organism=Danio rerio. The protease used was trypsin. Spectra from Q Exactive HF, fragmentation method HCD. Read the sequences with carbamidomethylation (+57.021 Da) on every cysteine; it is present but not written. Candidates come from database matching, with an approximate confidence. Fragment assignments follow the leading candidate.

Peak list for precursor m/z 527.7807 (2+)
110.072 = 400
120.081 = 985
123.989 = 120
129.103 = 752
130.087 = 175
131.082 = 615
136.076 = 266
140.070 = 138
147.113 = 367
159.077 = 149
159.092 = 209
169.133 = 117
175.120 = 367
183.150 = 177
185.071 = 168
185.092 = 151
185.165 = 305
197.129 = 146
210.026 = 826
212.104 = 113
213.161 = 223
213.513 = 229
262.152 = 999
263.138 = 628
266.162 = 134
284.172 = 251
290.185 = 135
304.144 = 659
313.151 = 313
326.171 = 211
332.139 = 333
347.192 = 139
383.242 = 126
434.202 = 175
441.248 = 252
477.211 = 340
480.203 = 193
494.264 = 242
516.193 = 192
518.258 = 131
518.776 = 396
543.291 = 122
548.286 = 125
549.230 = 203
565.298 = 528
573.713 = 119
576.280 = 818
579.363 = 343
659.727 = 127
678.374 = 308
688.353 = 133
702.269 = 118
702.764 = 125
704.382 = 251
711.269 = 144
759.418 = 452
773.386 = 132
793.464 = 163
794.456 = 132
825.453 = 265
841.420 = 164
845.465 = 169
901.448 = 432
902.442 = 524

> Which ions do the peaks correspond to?
147.113 y1 +K | 347.192 y3 +AE | 494.264 y4 +F | 565.298 y5 +A | 678.374 y6 +L | 825.453 y7 +F | 129.103 y1-H2O | 130.087 y1-NH3 | 212.104 b2-H2O | 543.291 b5-H2O | 518.776 precursor-H2O^2+ | 120.081 imm. F

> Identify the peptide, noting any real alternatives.
1) QTFLAFAEK	very high

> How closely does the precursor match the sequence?
The theoretical value, m/z 527.7820, yields a relative error of -2.5 ppm.